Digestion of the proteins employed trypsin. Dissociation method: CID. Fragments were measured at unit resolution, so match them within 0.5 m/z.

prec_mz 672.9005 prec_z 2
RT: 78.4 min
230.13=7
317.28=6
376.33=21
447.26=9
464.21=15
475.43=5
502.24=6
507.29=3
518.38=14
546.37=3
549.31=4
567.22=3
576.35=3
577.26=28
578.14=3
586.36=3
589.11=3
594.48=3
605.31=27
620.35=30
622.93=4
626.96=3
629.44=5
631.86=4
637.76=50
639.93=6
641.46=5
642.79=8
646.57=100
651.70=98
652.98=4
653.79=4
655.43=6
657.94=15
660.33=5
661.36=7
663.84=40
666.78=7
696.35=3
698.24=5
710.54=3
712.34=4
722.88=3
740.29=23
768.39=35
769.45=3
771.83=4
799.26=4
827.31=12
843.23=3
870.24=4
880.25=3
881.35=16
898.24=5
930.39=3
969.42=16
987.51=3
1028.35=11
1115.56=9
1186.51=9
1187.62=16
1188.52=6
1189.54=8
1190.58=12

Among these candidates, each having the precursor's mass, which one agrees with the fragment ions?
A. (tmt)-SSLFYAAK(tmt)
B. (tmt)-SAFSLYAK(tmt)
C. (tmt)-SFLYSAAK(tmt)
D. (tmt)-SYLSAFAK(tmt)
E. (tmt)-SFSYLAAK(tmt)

Result: C, (tmt)-SFLYSAAK(tmt).

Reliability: firm, 99%
Matched peaks: {"376.33": "y1 +K(tmt)", "447.26": "y2 +A", "518.38": "y3 +A", "605.31": "y4 +S", "768.39": "y5 +Y", "1028.35": "y7 +FL", "464.21": "b2 +(tmt)-SF", "577.26": "b3 +L", "740.29": "b4 +Y", "827.31": "b5 +S", "969.42": "b7 +AA", "549.31": "a3", "712.34": "a4", "881.35": "y6 or b6-NH3", "663.84": "precursor-H2O^2", "578.14": "b3 isotope", "769.45": "y5 isotope"}